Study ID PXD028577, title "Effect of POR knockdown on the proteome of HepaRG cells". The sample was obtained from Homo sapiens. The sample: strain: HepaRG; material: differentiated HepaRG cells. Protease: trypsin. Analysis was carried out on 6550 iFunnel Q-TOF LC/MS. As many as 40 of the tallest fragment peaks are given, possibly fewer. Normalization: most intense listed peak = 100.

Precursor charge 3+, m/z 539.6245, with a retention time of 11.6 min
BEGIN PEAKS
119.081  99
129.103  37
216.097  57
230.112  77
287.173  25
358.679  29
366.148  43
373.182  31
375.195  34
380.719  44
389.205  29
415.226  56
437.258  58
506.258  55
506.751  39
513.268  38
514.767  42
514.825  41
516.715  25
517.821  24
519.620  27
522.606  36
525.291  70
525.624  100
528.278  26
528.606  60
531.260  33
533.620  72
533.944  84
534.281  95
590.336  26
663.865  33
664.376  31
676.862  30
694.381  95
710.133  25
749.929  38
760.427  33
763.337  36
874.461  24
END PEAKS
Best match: TQEKEQIK[+43.0058]TLNNK (0.30)
Neutral mass: 1615.852 Da
What each peak is:
| m/z | ion |
|---|---|
| 375.195 | y3 |
| 760.427 | y6 |
| 380.719 | y6²⁺ |
| 437.258 | y7²⁺ |
| 694.381 | y11²⁺ |
| 230.112 | b2 |
| 514.767 | b8²⁺ |
| 129.103 | y1-H2O |
| 506.258 | b8-NH3²⁺ |
| 533.620 | parent-H2O³⁺ |
| 533.944 | parent-NH3³⁺ |
| 534.281 | parent-NH3³⁺+i |